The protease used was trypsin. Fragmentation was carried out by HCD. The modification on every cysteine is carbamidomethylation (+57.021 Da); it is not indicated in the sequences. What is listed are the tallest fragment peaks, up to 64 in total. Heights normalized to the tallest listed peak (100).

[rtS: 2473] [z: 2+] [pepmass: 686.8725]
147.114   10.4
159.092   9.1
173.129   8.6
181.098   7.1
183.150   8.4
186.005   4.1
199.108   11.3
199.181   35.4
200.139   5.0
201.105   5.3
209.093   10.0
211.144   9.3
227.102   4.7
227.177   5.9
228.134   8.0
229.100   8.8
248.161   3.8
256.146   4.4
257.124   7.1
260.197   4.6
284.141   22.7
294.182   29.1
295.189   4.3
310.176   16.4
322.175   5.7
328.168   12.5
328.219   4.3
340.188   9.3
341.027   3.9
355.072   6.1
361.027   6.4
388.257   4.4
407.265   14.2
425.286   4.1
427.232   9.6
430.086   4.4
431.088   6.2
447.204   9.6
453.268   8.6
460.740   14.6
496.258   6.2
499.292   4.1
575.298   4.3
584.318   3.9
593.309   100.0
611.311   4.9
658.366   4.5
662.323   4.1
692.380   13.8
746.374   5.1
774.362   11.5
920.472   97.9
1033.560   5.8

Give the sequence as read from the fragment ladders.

Since the precursor at m/z 686.8725 has charge 2+, its neutral mass is 1371.730 Da.

Series: y; read from: C-terminus; start: water plus a proton (19.018):
y1 147.114: +128.096 = K
y2 310.176: +163.062 = Y
y3 496.258: +186.082 = W
y4 593.309: +97.051 = P
y5 692.380: +99.071 = V
y7 920.472: +228.092 = perhaps D + L/I, or E + V, or M + P, or N + N (order unknown)
y8 1033.560: +113.088 = L/I
Step from the last y ion to MH+: 339.18 = residues not identified by this step

b ions read from the N-terminal end; the starting point is a proton (1.007):
b2 227.102: +226.095 = perhaps E + P (order unknown)
b3 340.188: +113.086 = L/I
b4 453.268: +113.080 = L/I

Result: [gap 226.095]LL[gap 228.092]VPWYK, incomplete where a mass is shown. Each L may be isoleucine.

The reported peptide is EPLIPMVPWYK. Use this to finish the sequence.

226.095 = EP (calculated 226.095)
228.092 = PM (calculated 228.093)
Peptide mass: 1371.726 Da (calculated).

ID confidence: 0.99
Explained peaks: 147.114 [y1]; 159.092 [immonium W]; 183.150 [internal-PL-CO]; 199.108 [a2]; 199.181 [internal-LI-CO]; 201.105 [internal-PM-CO]; 209.093 [b2-H2O]; 211.144 [internal-PL]; 227.102 [b2]; 227.177 [internal-LI]; 229.100 [internal-PM]; 256.146 [internal-PW-CO]; 284.141 [internal-PW]; 310.176 [y2]; 322.175 [b3-H2O]; 328.168 [internal-PMV]; 340.188 [b3]; 447.204 [internal-PWY]; 453.268 [b4]; 460.740 [y7++]; 496.258 [y3]; 575.298 [y4-H2O]; 593.309 [y4]; 692.380 [y5]; 920.472 [y7]; 1033.560 [y8]